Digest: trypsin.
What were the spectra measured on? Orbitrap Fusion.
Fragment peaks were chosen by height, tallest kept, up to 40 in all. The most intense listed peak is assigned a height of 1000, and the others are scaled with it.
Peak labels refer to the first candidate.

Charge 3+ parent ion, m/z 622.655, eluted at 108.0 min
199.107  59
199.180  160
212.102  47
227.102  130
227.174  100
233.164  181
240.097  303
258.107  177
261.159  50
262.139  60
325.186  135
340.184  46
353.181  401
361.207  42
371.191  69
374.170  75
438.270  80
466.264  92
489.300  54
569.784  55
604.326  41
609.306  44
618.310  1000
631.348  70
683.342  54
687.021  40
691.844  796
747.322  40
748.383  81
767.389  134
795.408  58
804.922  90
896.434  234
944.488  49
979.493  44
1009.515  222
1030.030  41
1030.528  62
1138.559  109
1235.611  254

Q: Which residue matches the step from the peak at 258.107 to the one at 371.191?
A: The spacing comes out at 113.084. That corresponds to leucine or isoleucine (L/I), residue mass 113.084.

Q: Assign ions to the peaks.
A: [(199.107, "int. PE-CO"), (199.180, "int. LI-CO"), (227.102, "int. PE"), (227.174, "int. LI"), (233.164, "int. IF-CO"), (240.097, "b_2-H2O"), (258.107, "b_2"), (261.159, "int. IF"), (262.139, "y_2"), (340.184, "int. PEI"), (353.181, "b_3-H2O"), (361.207, "y_3"), (371.191, "b_3"), (374.170, "int. FPE"), (466.264, "b_4-H2O"), (489.300, "y_4"), (569.784, "y_9 2+"), (604.326, "y_5"), (609.306, "y_10-H2O 2+"), (618.310, "y_10 2+"), (631.348, "b_5"), (691.844, "y_11 2+"), (747.322, "int. PEIEYD"), (748.383, "y_12 2+"), (767.389, "y_6"), (804.922, "y_13 2+"), (896.434, "y_7"), (1009.515, "y_8"), (1138.559, "y_9"), (1235.611, "y_10")]

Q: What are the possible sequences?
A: EQLIFPEIEYDKVDK
ID confidence: firm

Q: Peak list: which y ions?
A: y2, y3, y4, y5, y6, y7, y8, y9, y10, y11, y12 and y13.

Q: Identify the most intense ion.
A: The signal at m/z 618.310 corresponds to y_10 2+, namely the last 10 residues (PEIEYDKVDK), charge 2+.